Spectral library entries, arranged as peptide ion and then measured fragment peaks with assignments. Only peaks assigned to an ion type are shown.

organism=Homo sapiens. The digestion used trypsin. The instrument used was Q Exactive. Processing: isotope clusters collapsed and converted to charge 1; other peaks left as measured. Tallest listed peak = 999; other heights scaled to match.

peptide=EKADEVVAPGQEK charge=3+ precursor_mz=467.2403
```text
558.289   999 "y5"
461.236   175 "y4"
629.325   169 "y6"
283.141   150 "int PGQ"
129.103   132 "y1-H2O"
672.320   123 "b6"
654.309   120 "b6-H2O"
412.183   102 "int PGQE"
258.145   88 "b2"
240.135   72 "b2-H2O"
573.253   67 "b5"
426.200   60 "b4-H2O"
316.114   58 "int ADE"
101.071   54 "Q immonium"
387.187   51 "y3-NH3"
555.239   49 "b5-H2O"
415.182   48 "int ADEV"
147.113   48 "y1"
143.118   46 "int VA-CO"
102.056   41 "a1"
171.113   40 "int VA"
540.279   40 "y5-H2O"
130.087   39 "y1-NH3"
728.394   37 "y7"
386.205   37 "y3-H2O"
771.385   37 "b7"
186.087   35 "int GQ"
276.156   34 "y2"
141.103   34 "int AP-CO"
258.110   30 "int QE"
315.167   27 "y6^2+"
155.082   27 "int PG"
311.173   25 "b3-H2O"
753.377   25 "b7-H2O"
444.207   25 "b4"
187.072   24 "int AD"
229.119   22 "int EV"
245.077   22 "int DE"
344.145   19 "int DEV"
315.130   18 "int GQE"
354.178   16 "int APGQ"
169.098   16 "int AP"
611.314   16 "y6-H2O"
```
Confidence in the match: 0.99

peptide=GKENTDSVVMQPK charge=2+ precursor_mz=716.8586
```text
129.103   999 "y1-H2O"
244.166   652 "y2"
186.124   313 "b2"
147.113   194 "y1"
226.156   158 "y2-H2O"
1247.579   118 "y11"
297.156   104 "b3-H2O"
788.424   103 "y7"
355.197   101 "y3-NH3"
1118.539   98 "y10"
315.166   94 "b3"
503.264   90 "y4"
602.333   73 "y5"
101.071   70 "Q immonium"
102.055   67 "E immonium"
130.087   64 "y1-NH3"
1004.491   64 "y9"
169.097   62 "b2-NH3"
1189.545   61 "b11"
903.453   54 "y8"
354.214   51 "y3-H2O"
```
Confidence in the match: 0.99

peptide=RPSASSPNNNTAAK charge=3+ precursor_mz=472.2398
```text
586.295   999 "b6"
481.251   517 "b5-H2O"
129.103   499 "y1-H2O"
558.297   487 "a6"
829.417   408 "y8"
147.113   407 "y1"
812.390   372 "y8-NH3"
618.317   327 "y6"
499.260   314 "b5"
732.363   312 "y7"
568.283   297 "b6-H2O"
212.104   270 "int PN"
218.150   222 "y2"
412.229   217 "b4"
130.086   182 "y1-NH3"
390.233   153 "y4"
289.188   111 "y3"
167.082   106 "int PS-H2O"
715.339   77 "y7-NH3"
384.234   73 "a4"
341.191   72 "b3"
229.093   72 "int NN"
504.281   66 "y5"
601.289   61 "y6-NH3"
254.160   58 "b2"
185.092   52 "int PS"
323.183   51 "b3-H2O"
184.108   39 "int PN-CO"
```
Confidence in the match: 0.99